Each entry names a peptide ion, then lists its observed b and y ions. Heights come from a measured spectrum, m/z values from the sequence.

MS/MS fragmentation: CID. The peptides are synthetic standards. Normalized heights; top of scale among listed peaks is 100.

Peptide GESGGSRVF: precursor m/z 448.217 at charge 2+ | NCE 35
166.086 33 y1+
187.071 42 b2+
265.155 8 y2+
274.103 17 b3+
331.125 8 b4+
355.185 67 y7++
365.678 25 b8++
388.146 8 b5+
421.256 21 y3+
508.288 17 y4+
565.309 38 y5+
622.331 46 y6+
631.279 12 b7+
709.363 100 y7+
730.348 42 b8+

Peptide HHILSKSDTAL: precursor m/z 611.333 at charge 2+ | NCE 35
275.125 49 b2+
304.187 3 y3+
358.714 1 b6++
388.209 14 b3+
419.214 1 y4+
459.743 11 b8++
501.293 28 b4+
506.246 2 y5+
510.267 16 b9++
542.803 100 y10++
545.786 60 b10++
588.325 17 b5+
634.341 7 y6+
716.420 7 b6+
721.373 11 y7+
803.452 2 b7+
834.457 53 y8+
918.479 7 b8+
947.541 86 y9+
1084.600 4 y10+

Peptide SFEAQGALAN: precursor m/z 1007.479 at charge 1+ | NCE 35
364.150 1 b3+
435.187 4 b4+
563.246 9 b5+
573.299 8 y6+
620.267 3 b6+
644.336 7 y7+
691.305 24 b7+
773.379 3 y8+
804.389 74 b8+
875.426 100 b9+

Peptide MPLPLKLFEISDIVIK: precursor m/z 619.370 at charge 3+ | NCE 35
229.101 2 b2+
260.197 2 y2+
294.192 4 y5++
342.185 29 b3+
359.265 2 y3+
394.250 2 y7++
470.788 3 b8++
472.349 7 y4+
532.305 2 y9++
535.309 7 b9++
552.321 3 b5+
587.376 5 y5+
588.847 4 y10++
591.851 5 b10++
652.895 4 y11++
674.408 19 y6+
680.416 2 b6+
692.881 6 b12++
709.437 3 y12++
749.423 4 b13++
757.963 71 y13++
787.492 12 y7+
793.500 2 b7+
798.957 3 b14++
814.505 45 y14++
863.032 100 y15++
916.535 7 y8+
940.569 2 b8+
1063.603 3 y9+
1069.611 3 b9+
1176.688 3 y10+

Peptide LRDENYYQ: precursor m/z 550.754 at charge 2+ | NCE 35
270.192 3 b2+
310.140 36 y2+
396.188 2 b6++
473.203 8 y3+
477.719 12 b7++
514.262 4 b4+
587.246 2 y4+
628.305 11 b5+
791.368 52 b6+
831.316 4 y6+
954.432 100 b7+

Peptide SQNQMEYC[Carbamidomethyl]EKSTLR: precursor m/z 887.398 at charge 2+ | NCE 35
288.203 4 y2+
330.141 4 b3+
389.251 12 y3+
458.199 11 b4+
476.283 41 y4+
528.761 2 y8++
589.240 7 b5+
604.378 38 y5+
658.802 4 y10++
718.282 8 b6+
722.832 7 y11++
733.420 22 y6+
779.853 100 y12++
800.343 2 b13++
843.882 15 y13++
893.451 33 y7+
1041.376 3 b8+
1056.514 87 y8+
1170.419 8 b9+
1185.557 72 y9+
1298.514 8 b10+
1316.597 49 y10+
1385.546 6 b11+
1444.656 9 y11+
1486.594 2 b12+
1558.699 13 y12+
1599.678 7 b13+

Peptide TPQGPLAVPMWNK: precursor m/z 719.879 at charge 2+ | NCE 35
261.156 4 y2+
327.166 1 b3+
384.188 5 b4+
447.235 7 y3+
528.289 4 y9++
578.276 3 y4+
594.325 3 b6+
620.829 7 y11++
665.362 6 b7+
669.355 28 y12++
675.328 100 y5+
764.430 31 b8+
774.397 25 y6+
845.434 14 y7+
958.518 2 y8+
992.523 7 b10+
1055.571 26 y9+
1112.592 29 y10+
1178.603 9 b11+
1240.651 6 y11+
1292.646 3 b12+

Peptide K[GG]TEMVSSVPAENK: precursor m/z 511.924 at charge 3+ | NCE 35
279.648 17 y5++
329.182 2 y6++
352.176 2 b5++
372.698 1 y7++
395.692 2 b6++
416.214 6 y8++
439.208 3 b7++
461.235 2 y4+
465.748 8 y9++
473.235 3 b3+
488.742 70 b8++
558.288 100 y5+
572.787 1 b10++
604.276 2 b4+
637.308 1 b11++
657.357 2 y6+
703.344 4 b5+
744.389 2 y7+
790.376 1 b6+
831.421 2 y8+
877.408 3 b7+
976.477 4 b8+

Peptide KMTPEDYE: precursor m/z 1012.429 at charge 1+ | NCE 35
361.190 3 b3+
426.151 2 y3+
555.193 1 y4+
587.286 6 b5+
652.246 100 y5+
702.313 70 b6+
753.294 36 y6+
865.376 39 b7+
884.334 6 y7+

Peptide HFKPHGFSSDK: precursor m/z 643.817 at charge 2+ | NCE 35
262.140 1 y2+
285.135 55 b2+
349.172 2 y3+
413.230 9 b3+
426.219 1 b7++
436.204 6 y4+
469.735 1 b8++
501.754 3 y9++
510.282 1 b4+
513.251 2 b9++
570.765 62 b10++
575.288 25 y10++
583.272 3 y5+
704.363 2 b6+
777.353 8 y7+
851.431 6 b7+
874.405 100 y8+
938.463 2 b8+
1002.500 55 y9+
1140.522 8 b10+
1149.569 12 y10+

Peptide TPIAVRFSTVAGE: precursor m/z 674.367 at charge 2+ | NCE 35
199.108 1 b2+
205.082 7 y2+
276.119 26 y3+
312.192 7 b3+
375.187 10 y4+
383.229 18 b4+
393.237 3 b7++
436.753 6 b8++
476.235 21 y5+
482.297 9 b5+
483.256 6 y9++
487.277 16 b9++
518.775 12 y10++
536.811 46 b10++
563.267 37 y6+
572.330 66 b11++
575.317 21 y11++
600.840 47 b12++
623.843 28 y12++
638.398 69 b6+
710.336 16 y7+
785.467 22 b7+
866.437 34 y8+
872.499 51 b8+
965.505 25 y9+
973.547 28 b9+
1036.542 22 y10+
1072.615 100 b10+
1143.652 31 b11+
1149.626 10 y11+
1200.674 6 b12+

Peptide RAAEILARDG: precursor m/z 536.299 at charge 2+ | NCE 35
191.066 1 y2+
228.146 1 b2+
271.158 1 b5++
299.183 3 b3+
327.700 1 b6++
347.167 2 y3+
363.219 2 b7++
387.211 1 y7++
418.204 7 y4+
428.225 26 b4+
441.269 16 b8++
458.248 7 y9++
498.783 100 b9++
531.289 3 y5+
541.309 6 b5+
644.373 22 y6+
654.393 24 b6+
725.430 17 b7+
773.415 3 y7+
844.452 10 y8+
915.489 17 y9+

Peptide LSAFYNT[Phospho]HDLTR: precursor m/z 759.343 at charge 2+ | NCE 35
272.160 4 b3+
276.167 7 y2+
389.251 38 y3+
411.679 2 y6++
419.229 13 b4+
468.700 3 y7++
504.278 27 y4+
550.232 28 y8++
565.221 4 b9++
582.292 9 b5+
623.766 99 y9++
641.337 43 y5+
659.285 100 y10++
672.287 3 b11++
696.335 15 b6+
702.801 47 y11++
822.351 13 y6+
936.393 30 y7+
1014.408 6 b8+
1099.457 43 y8+
1129.435 24 b9+
1242.519 9 b10+
1246.525 7 y9+
1317.562 2 y10+
1343.567 5 b11+

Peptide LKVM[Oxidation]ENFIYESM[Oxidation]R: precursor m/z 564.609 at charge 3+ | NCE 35
175.119 2 y1+
242.186 2 b2+
244.649 4 b4++
322.154 2 y2+
351.150 30 y5++
407.692 10 y6++
409.186 17 y3+
439.726 14 b7++
481.226 2 y7++
488.290 6 b4+
496.268 64 b8++
538.229 26 y4+
577.799 12 b9++
602.769 1 y9++
617.333 2 b5+
642.321 17 b10++
685.837 2 b11++
701.292 100 y5+
725.821 2 y11++
731.376 2 b6+
759.354 3 b12++
814.376 6 y6+
878.444 24 b7+
991.528 17 b8+